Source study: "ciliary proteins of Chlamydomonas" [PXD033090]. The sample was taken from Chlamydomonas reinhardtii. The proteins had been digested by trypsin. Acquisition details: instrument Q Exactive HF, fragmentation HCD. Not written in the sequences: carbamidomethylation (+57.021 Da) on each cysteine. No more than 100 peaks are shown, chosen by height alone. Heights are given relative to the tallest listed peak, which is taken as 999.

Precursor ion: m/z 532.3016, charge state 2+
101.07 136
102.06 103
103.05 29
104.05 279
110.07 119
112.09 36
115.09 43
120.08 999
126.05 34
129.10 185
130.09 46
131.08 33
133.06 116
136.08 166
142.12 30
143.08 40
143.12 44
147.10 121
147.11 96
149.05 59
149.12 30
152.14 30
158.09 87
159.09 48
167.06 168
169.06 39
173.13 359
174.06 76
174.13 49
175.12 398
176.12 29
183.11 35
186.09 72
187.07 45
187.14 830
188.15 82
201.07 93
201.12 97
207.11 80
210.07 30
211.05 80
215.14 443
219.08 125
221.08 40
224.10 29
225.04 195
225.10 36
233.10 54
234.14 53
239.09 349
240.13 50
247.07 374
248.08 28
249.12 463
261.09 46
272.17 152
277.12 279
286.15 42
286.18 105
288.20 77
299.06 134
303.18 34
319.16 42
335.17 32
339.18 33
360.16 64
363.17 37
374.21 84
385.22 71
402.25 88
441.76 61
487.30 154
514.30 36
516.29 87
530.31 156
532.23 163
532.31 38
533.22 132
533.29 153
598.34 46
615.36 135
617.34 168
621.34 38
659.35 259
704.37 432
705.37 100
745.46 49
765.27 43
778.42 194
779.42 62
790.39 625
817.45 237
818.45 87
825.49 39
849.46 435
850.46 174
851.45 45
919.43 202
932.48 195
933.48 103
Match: TLAYQLAQR (0.99)
Mods: none; Monoisotopic mass: 1062.5822 Da; Mass error: +6.1 ppm; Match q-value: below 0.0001; Observed mass: 1062.589 Da
Peaks accounted for: y1 = 175.12 | y2 = 303.18 | y3 = 374.21 | y4 = 487.30 | y5 = 615.36 | y6 = 778.42 | y7 = 849.46 | b2 = 215.14 | b3 = 286.18 | y1-NH3 = 158.09 | y2-NH3 = 286.15 | y5-NH3 = 598.34 | a2 = 187.14 | immonium Q = 101.07 | immonium R-NH3 = 112.09 | immonium Y = 136.08 | y1 isotope = 176.12 | a2 isotope = 188.15 | y6 isotope = 779.42 | y7 isotope = 850.46
Likely co-fragmented peptide: MDLSTNNLR (2+), giving b2 = 247.07 | y2 = 288.20 | b3 = 360.16 | y3 = 402.25 | y4 = 516.29 | y5 = 617.34 | y6 = 704.37 | y7 = 817.45 | y8 = 932.48